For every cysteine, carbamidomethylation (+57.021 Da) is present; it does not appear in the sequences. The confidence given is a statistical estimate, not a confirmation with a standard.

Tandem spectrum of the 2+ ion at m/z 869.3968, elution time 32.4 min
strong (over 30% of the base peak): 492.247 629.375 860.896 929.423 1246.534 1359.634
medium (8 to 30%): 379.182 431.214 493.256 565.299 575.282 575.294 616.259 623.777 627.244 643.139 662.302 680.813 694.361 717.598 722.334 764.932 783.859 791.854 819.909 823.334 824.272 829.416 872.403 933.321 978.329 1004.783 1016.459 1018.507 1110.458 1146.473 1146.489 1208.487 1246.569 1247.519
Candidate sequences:
1) TGGYLTESGY[+79.9663]VNLQR [99%]
PTMs: phosphorylation on Y10; Molecular formula: C72H113N20O28P; Explained intensity: 41%; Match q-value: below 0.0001; Observed mass: 1736.779 Da
Peak assignments: int LTES = 431.214, b5 = 492.247, b6-H2O = 575.282, y10++ = 623.777, y5 = 629.375, b7 = 722.334, y6 = 872.403, y7 = 929.423, y8 = 1016.459, b11 = 1208.487, y10 = 1246.534, y11 = 1359.634

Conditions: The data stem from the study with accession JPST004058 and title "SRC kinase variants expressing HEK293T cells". The analysed material came from Homo sapiens. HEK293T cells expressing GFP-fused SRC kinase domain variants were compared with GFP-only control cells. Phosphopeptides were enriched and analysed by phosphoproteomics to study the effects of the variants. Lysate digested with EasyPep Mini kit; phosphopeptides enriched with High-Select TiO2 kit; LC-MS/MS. Sample conditions: strain: HEK293T; material: cell lysate; extract: TiO2 phosphopeptide enrichment. The digestion used trypsin.